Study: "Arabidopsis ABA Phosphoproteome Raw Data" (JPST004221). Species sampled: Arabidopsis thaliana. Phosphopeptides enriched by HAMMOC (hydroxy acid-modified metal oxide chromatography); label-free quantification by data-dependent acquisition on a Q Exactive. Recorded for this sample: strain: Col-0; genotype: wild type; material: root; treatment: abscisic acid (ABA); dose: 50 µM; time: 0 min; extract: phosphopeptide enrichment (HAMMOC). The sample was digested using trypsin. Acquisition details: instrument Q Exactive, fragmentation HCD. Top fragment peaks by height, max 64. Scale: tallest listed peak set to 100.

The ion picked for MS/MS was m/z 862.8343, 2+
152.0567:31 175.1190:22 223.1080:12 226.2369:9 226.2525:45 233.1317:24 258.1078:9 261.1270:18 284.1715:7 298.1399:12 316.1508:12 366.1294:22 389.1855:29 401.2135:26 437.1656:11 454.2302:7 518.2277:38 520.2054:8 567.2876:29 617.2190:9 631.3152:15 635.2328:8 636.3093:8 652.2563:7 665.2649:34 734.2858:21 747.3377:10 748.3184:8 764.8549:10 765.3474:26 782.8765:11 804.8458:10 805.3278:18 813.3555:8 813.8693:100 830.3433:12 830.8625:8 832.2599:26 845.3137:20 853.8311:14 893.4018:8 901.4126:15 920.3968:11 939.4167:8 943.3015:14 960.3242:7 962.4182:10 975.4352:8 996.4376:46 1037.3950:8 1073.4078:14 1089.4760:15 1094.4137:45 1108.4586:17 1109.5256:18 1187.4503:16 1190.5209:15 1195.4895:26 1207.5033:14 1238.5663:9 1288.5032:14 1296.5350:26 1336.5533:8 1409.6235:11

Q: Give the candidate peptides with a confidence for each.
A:
#1 YSDATNLQS[Phospho]PS[Phospho]PER (almost certain, 99%)

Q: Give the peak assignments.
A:
ion	m/z
y1	175.1190
y3	401.2135
y5	665.2649
y6	832.2599
y7	960.3242
y8	1073.4078
y9	1187.4503
y10	1288.5032
b3	366.1294
b4	437.1656
b6	652.2563
b7	765.3474
b8	893.4018
y5-H3PO4	567.2876
y6-H3PO4	734.2858
y7-NH3	943.3015
y8-H3PO4	975.4352
y9-H3PO4	1089.4760
y10-H3PO4	1190.5209
b5-H2O	520.2054
b6-NH3	635.2328
b7-H2O	747.3377
b7-NH3	748.3184
b9-H3PO4	962.4182
a2	223.1080
precursor-H2O²⁺	853.8311

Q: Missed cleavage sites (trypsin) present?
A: The peptide contains none.